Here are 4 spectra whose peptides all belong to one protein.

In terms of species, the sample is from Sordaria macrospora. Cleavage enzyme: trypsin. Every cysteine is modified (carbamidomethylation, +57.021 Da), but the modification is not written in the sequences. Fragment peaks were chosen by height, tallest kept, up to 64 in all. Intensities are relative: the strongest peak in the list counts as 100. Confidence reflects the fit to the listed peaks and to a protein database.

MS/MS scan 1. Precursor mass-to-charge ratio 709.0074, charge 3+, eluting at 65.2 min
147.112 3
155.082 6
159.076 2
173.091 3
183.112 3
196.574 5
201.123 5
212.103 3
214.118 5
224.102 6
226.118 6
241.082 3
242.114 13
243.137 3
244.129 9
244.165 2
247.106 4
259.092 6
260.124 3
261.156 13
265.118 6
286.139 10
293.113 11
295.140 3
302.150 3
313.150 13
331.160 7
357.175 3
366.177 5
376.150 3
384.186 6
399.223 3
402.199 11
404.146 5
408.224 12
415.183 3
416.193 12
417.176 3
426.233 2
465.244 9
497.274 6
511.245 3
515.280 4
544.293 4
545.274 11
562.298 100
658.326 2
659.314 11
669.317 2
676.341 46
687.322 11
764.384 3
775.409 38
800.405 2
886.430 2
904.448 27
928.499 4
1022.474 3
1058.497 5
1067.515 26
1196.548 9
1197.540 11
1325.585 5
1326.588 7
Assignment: ASTAALGDIEEYEVNPGFNK, probability 0.99
Interpreted peaks:
147.112 3 y1
155.082 6 PG internal
159.076 2 b2
173.091 3 TA internal
183.112 3 ?
196.574 5 ?
201.123 5 ?
212.103 3 NP internal
214.118 5 VN internal
224.102 6 ?
226.118 6 ?
241.082 3 EE-H2O internal
242.114 13 b3-H2O
243.137 3 ?
244.129 9 y2-NH3
244.165 2 ?
247.106 4 ?
259.092 6 EE internal
260.124 3 b3
261.156 13 y2
265.118 6 EY-CO internal
286.139 10 LGD internal
293.113 11 EY internal
295.140 3 ?
302.150 3 PGF internal
313.150 13 b4-H2O
331.160 7 b4
357.175 3 ALGD internal
366.177 5 ?
376.150 3 ?
384.186 6 b5-H2O
399.223 3 LGDI internal
402.199 11 b5
404.146 5 ?
408.224 12 y3
415.183 3 GDIE internal
416.193 12 NPGF internal
417.176 3 ?
426.233 2 ?
465.244 9 y4
497.274 6 b6-H2O
511.245 3 ?
515.280 4 b6
544.293 4 ?
545.274 11 y5-NH3
562.298 100 y5
658.326 2 ?
659.314 11 y6-NH3
669.317 2 b8-H2O
676.341 46 y6
687.322 11 b8
764.384 3 ?
775.409 38 y7
800.405 2 b9
886.430 2 y8-H2O
904.448 27 y8
928.499 4 ?
1022.474 3 ?
1058.497 5 b11
1067.515 26 y9
1196.548 9 y10
1197.540 11 ?
1325.585 5 y11
1326.588 7 y11 isotope

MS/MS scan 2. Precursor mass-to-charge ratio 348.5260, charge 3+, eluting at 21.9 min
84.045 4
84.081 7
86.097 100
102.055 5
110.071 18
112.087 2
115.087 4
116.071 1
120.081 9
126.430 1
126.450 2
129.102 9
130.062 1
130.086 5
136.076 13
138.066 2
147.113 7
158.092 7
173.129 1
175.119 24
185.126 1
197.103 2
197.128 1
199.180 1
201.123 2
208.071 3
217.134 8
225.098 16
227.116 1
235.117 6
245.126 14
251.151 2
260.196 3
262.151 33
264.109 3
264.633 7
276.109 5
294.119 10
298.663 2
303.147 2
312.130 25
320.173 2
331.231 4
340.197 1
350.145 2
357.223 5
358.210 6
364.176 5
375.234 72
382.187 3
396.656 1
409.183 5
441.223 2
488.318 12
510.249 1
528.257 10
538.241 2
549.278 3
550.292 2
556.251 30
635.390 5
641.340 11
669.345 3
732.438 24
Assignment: SSHPFILSR, probability 0.98
Interpreted peaks:
84.045 4 ?
84.081 7 ?
86.097 100 imm. L/I
102.055 5 ?
110.071 18 imm. H
112.087 2 imm. R-NH3
115.087 4 ?
116.071 1 ?
120.081 9 imm. F
126.430 1 ?
126.450 2 ?
129.102 9 ?
130.062 1 ?
130.086 5 ?
136.076 13 ?
138.066 2 ?
147.113 7 ?
158.092 7 y1-NH3
173.129 1 LS-CO internal
175.119 24 y1
185.126 1 ?
197.103 2 SH-CO internal
197.128 1 ?
199.180 1 ?
201.123 2 LS internal
208.071 3 ?
217.134 8 ?
225.098 16 SH internal
227.116 1 ?
235.117 6 HP internal
245.126 14 y2-NH3
251.151 2 ?
260.196 3 ?
262.151 33 y2
264.109 3 ?
264.633 7 ?
276.109 5 ?
294.119 10 b3-H2O
298.663 2 ?
303.147 2 ?
312.130 25 b3
320.173 2 ?
331.231 4 ?
340.197 1 ?
350.145 2 ?
357.223 5 y3-H2O
358.210 6 y3-NH3
364.176 5 ?
375.234 72 y3
382.187 3 HPF internal
396.656 1 ?
409.183 5 b4
441.223 2 ?
488.318 12 y4
510.249 1 ?
528.257 10 a5
538.241 2 b5-H2O
549.278 3 ?
550.292 2 ?
556.251 30 b5
635.390 5 y5
641.340 11 ?
669.345 3 ?
732.438 24 y6

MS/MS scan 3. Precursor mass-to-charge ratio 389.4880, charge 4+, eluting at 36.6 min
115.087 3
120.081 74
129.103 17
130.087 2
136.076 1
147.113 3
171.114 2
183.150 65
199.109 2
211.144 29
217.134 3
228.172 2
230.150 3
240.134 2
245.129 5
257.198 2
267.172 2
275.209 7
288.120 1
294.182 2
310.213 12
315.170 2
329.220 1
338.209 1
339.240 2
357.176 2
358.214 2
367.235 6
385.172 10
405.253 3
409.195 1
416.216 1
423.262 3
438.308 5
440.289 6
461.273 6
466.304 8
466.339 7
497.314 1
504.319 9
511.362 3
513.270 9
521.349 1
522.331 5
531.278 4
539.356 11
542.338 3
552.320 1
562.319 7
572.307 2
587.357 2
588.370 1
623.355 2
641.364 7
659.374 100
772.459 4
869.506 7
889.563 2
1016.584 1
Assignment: TKPLVFPIPTGEKK, probability 0.99
Interpreted peaks:
115.087 3 ?
120.081 74 imm. F
129.103 17 y1-H2O
130.087 2 y1-NH3
136.076 1 ?
147.113 3 y1
171.114 2 PT-CO internal
183.150 65 PL-CO internal
199.109 2 PT internal
211.144 29 PL internal
217.134 3 FP-CO internal
228.172 2 ?
230.150 3 b2
240.134 2 ?
245.129 5 FP internal
257.198 2 y2-H2O
267.172 2 ?
275.209 7 y2
288.120 1 TGE internal
294.182 2 ?
310.213 12 PLV internal
315.170 2 GEK internal
329.220 1 ?
338.209 1 ?
339.240 2 KPL internal
357.176 2 ?
358.214 2 FPI internal
367.235 6 ?
385.172 10 PTGE internal
405.253 3 ?
409.195 1 ?
416.216 1 TGEK internal
423.262 3 b4-NH3
438.308 5 KPLV internal
440.289 6 b4
461.273 6 y4
466.304 8 ?
466.339 7 ?
497.314 1 b9 2+
504.319 9 ?
511.362 3 a5
513.270 9 PTGEK internal
521.349 1 b5-H2O
522.331 5 b5-NH3
531.278 4 ?
539.356 11 b5
542.338 3 ?
552.320 1 ?
562.319 7 y5
572.307 2 ?
587.357 2 ?
588.370 1 ?
623.355 2 ?
641.364 7 y6-H2O
659.374 100 y6
772.459 4 y7
869.506 7 y8
889.563 2 ?
1016.584 1 y9

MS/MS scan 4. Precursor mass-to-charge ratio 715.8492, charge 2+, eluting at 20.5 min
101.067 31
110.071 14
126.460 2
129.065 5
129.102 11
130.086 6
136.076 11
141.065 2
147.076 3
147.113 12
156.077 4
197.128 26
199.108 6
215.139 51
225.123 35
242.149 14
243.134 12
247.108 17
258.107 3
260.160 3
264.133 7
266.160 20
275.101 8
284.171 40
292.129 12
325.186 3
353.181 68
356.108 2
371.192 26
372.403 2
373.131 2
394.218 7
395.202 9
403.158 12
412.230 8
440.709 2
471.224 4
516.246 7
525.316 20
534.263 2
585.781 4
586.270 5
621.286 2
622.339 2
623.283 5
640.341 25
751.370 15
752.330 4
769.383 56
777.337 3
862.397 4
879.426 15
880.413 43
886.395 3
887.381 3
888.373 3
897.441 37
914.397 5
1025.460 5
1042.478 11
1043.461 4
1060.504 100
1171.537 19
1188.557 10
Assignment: ELQYQEDLQHK, probability 0.99
Interpreted peaks:
101.067 31 ?
110.071 14 imm. H
126.460 2 ?
129.065 5 ?
129.102 11 y1-H2O
130.086 6 y1-NH3
136.076 11 imm. Y
141.065 2 ?
147.076 3 ?
147.113 12 y1
156.077 4 ?
197.128 26 ?
199.108 6 ?
215.139 51 a2
225.123 35 b2-H2O
242.149 14 LQ internal
243.134 12 b2
247.108 17 ?
258.107 3 QE internal
260.160 3 ?
264.133 7 QY-CO internal
266.160 20 y2-H2O
275.101 8 ?
284.171 40 y2
292.129 12 QY internal
325.186 3 ?
353.181 68 b3-H2O
356.108 2 ?
371.192 26 b3
372.403 2 ?
373.131 2 ?
394.218 7 y3-H2O
395.202 9 y3-NH3
403.158 12 ?
412.230 8 y3
440.709 2 y7-NH3 2+
471.224 4 ?
516.246 7 b4-H2O
525.316 20 y4
534.263 2 ?
585.781 4 y9-H2O 2+
586.270 5 y9-NH3 2+
621.286 2 ?
622.339 2 ?
623.283 5 ?
640.341 25 y5
751.370 15 y6-H2O
752.330 4 ?
769.383 56 y6
777.337 3 ?
862.397 4 ?
879.426 15 y7-H2O
880.413 43 y7-NH3
886.395 3 ?
887.381 3 ?
888.373 3 b7-H2O
897.441 37 y7
914.397 5 ?
1025.460 5 ?
1042.478 11 ?
1043.461 4 ?
1060.504 100 y8
1171.537 19 y9-NH3
1188.557 10 y9

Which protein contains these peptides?
Protein kinase domain-containing protein (SMACR_00538, A0A8S8ZXC2).

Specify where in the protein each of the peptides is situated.
SSHPFILSR (141-149), ASTAALGDIEEYEVNPGFNK (150-169), TKPLVFPIPTGEKK (260-273), ELQYQEDLQHK (374-384).

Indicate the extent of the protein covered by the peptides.
54 out of 612 residues (9%).